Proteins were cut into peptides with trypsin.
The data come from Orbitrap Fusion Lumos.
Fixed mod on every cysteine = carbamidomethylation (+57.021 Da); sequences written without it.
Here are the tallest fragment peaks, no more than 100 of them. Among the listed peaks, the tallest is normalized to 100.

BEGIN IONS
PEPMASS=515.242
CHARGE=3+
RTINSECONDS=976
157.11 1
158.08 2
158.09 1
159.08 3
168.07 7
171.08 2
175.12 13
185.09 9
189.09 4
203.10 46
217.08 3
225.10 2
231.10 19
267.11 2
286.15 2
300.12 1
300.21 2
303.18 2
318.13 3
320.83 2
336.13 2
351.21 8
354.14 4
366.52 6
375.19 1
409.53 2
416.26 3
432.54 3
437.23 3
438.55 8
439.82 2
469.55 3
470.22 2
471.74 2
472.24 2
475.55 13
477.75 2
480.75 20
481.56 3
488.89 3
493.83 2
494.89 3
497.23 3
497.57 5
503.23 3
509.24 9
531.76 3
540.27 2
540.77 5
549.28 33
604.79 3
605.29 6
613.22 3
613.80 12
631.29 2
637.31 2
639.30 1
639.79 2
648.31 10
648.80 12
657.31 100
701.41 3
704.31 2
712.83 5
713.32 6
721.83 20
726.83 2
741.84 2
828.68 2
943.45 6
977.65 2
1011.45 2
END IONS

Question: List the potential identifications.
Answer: TESEHSGDREIQR (high)

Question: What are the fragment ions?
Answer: y1-H2O at 157.11; y1-NH3 at 158.09; y1 at 175.12; int(ES-CO) at 189.09; a2 at 203.10; int(ES) at 217.08; int(HS) at 225.10; b2 at 231.10; int(EH) at 267.11; y2-NH3 at 286.15; b3-H2O at 300.12; y2 at 303.18; b3 at 318.13; b6²⁺ at 336.13; y5²⁺ at 351.21; int(SEH) at 354.14; y10³⁺ at 409.53; y3 at 416.26; y7²⁺ at 437.23; y11³⁺ at 438.55; y8-H2O²⁺ at 471.74; y8-NH3²⁺ at 472.24; y8²⁺ at 480.75; y12³⁺ at 481.56; precursor-H2O³⁺ at 509.24; y9-H2O²⁺ at 540.27; y9-NH3²⁺ at 540.77; y9²⁺ at 549.28; y10-H2O²⁺ at 604.79; y10²⁺ at 613.80; y11-H2O²⁺ at 648.31; y11-NH3²⁺ at 648.80; y11²⁺ at 657.31; y5 at 701.41; y12-H2O²⁺ at 712.83; y12-NH3²⁺ at 713.32; y12²⁺ at 721.83; y8-NH3 at 943.45